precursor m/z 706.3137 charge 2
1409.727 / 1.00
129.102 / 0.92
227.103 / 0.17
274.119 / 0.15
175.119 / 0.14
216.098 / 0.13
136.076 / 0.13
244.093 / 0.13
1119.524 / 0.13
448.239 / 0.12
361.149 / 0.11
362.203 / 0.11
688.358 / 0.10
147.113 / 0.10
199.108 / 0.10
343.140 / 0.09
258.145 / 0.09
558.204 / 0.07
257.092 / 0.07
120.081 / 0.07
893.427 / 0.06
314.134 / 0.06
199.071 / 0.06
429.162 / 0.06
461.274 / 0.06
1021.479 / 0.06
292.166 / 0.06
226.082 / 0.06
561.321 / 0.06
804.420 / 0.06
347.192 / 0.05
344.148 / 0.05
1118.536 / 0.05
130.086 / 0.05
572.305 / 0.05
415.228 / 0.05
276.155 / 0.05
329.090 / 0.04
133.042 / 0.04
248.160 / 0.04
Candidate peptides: {"NEGC(+57.02)FSQQVNTK": "almost certain, 99%"}
Formula: C57H90N18O22S
Calculated monoisotopic mass: 1410.6198 Da
Cleavages seen: 6 of 11
Source protein: Alpha-2-macroglobulin (A2M, Q7SIH1)
Protein positions: 296-307
Measured neutral mass: 1410.613 Da
Specificity: one end was not made by the enzyme
Order not fixed by the main ion series: N1-E2, G3-F5, S6-Q8
Peak assignments:
y1 147.113
y2 248.160
y3 362.203
y4 461.274
y7 804.420
b2 244.093
y1-H2O 129.102
y1-NH3 130.086
y5-NH3 572.305
b2-H2O 226.082
a2 216.098
immonium F 120.081
immonium C(cam) 133.042

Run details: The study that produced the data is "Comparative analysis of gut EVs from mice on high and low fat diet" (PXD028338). The sample analysed here came from Mus musculus. The sample: material: small intestine-derived extracellular vesicles; treatment: high-fat diet; extract: ultracentrifugation and sucrose cushion EV pellet. Protease used: trypsin. Analysis was carried out on Q Exactive HF.